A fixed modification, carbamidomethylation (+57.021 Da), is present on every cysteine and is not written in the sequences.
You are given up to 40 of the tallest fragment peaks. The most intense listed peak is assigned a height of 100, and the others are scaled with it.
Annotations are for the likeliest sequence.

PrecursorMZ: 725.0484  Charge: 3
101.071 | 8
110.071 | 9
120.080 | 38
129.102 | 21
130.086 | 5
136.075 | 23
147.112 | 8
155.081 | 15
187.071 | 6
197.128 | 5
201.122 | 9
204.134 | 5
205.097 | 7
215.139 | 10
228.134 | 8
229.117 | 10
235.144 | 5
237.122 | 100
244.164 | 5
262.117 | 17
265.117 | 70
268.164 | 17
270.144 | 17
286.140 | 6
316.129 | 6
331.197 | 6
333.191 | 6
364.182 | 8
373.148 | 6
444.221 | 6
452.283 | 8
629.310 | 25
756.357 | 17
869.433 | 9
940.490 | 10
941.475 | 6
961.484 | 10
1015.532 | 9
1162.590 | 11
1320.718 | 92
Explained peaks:
y1: 147.112
y2: 204.134
y7: 756.357
y8: 869.433
y9: 940.490
y13: 1320.718
b2: 265.117
b3: 364.182
y1-H2O: 129.102
y1-NH3: 130.086
a2: 237.122
int. PG: 155.081
int. EG: 187.071
int. VP: 197.128
int. VE-CO: 201.122
int. GF: 205.097
int. VE: 229.117
int. GFG: 262.117
int. PGL: 268.164
int. VEG: 286.140
int. PGLIA: 452.283
immonium Q: 101.071
immonium H: 110.071
immonium F: 120.080
immonium Y: 136.075
First choice: TYVEGFGVPGLIAIHQDATGK, probability 90%
Theoretical neutral mass: 2172.1215 Da | Share of listed intensity explained: 79% | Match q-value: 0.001 | Measured neutral mass: 2172.123 Da | Residues whose order the peaks leave open: T1-Y2, E4-V8, P9-I12, H15-T19

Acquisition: Digested with trypsin. Tandem mass spectra were obtained on Q Exactive. Fragments with a clear isotope pattern were recalculated as singly charged ions.